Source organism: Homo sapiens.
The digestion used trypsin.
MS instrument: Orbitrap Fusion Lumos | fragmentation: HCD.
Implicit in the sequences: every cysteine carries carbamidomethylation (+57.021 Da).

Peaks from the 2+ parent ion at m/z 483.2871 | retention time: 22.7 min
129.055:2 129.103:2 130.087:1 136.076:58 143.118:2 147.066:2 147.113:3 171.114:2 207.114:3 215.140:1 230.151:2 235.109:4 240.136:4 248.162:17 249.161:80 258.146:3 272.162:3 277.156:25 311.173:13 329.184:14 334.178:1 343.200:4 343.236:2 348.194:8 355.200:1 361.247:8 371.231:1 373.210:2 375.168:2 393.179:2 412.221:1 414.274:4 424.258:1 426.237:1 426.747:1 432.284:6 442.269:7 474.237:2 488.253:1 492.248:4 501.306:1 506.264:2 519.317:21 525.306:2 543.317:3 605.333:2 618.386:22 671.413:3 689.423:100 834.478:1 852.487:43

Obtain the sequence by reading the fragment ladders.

Given a precursor m/z of 483.2871 and a charge of 2+, the neutral mass equals 964.560 Da.

Starting from water plus a proton (19.018), the y series reads from the C-terminus:
y1 147.113: +128.095 = K
y2 248.162: +101.049 = T
y3 361.247: +113.085 = L/I
y4 432.284: +71.037 = A
y5 519.317: +87.033 = S
y6 618.386: +99.069 = V
y7 689.423: +71.037 = A
y8 852.487: +163.064 = Y
Delta mass, final y ion to intact peptide (MH+): 113.08 = L/I

The b ladder begins at 1.007 (a proton) and is read from the N-terminus:
b2 277.156: +276.149 = a gap that could be L/I + Y
b3 348.194: +71.038 = A
b 605.333: +257.139 = a gap that could be E + K, or R + T
Step from the final b ion to the whole peptide (MH+ - H2O): 342.22 = a gap, left open

We match the spectrum to IYAVSAITK, calculated mass 964.559 Da. The mass differences alone cannot distinguish L from I.

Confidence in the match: very strong
Ions assigned: 147.113: y1 | 248.162: y2 | 361.247: y3 | 432.284: y4 | 519.317: y5 | 618.386: y6 | 689.423: y7 | 852.487: y8 | 426.747: y8++ | 277.156: b2 | 348.194: b3 | 605.333: b6 | 129.103: y1-H2O | 130.087: y1-NH3 | 230.151: y2-H2O | 343.236: y3-H2O | 414.274: y4-H2O | 501.306: y5-H2O | 671.413: y7-H2O | 834.478: y8-H2O | 249.161: a2 | 143.118: AV-CO internal | 171.114: AV internal | 207.114: YA-CO internal | 215.140: IT internal | 235.109: YA internal | 240.136: AVS-H2O internal | 258.146: AVS internal | 272.162: SAI internal | 329.184: AVSA internal | 334.178: YAV internal | 371.231: VSAI internal | 373.210: SAIT internal | 136.076: imm Y